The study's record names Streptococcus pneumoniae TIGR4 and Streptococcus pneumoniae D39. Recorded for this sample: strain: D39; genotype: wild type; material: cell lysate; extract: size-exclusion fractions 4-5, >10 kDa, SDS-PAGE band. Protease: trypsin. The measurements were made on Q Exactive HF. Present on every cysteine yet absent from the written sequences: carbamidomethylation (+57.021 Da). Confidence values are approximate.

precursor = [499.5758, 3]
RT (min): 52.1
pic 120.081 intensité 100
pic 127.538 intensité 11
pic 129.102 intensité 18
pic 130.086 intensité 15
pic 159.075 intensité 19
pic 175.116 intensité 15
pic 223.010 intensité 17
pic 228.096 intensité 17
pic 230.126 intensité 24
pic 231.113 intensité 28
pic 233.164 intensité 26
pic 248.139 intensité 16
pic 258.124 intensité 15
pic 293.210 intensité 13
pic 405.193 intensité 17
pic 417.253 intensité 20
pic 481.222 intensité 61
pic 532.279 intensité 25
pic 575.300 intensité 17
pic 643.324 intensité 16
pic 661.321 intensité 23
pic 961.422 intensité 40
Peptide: QFFIGENEDKNR [90%]
Monoisotopic mass: 1495.7056 Da
Precursor error: +0.0 ppm
Bonds covered: 5 of 11
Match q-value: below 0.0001
From protein: Aminopeptidase (pepN, A0A0H2ZN13)
Location: 462-473
Neutral mass: 1495.706 Da
Residues the ladder does not order: Q1-I4, G5-N7, K10-N11
Annotated peaks: y1 = 175.116, y3 = 417.253, y4 = 532.279, y5 = 661.321, y8 = 961.422, y8++ = 481.222, b2-H2O = 258.124, b3-H2O = 405.193, b5-H2O = 575.300, a2 = 248.139, immonium F = 120.081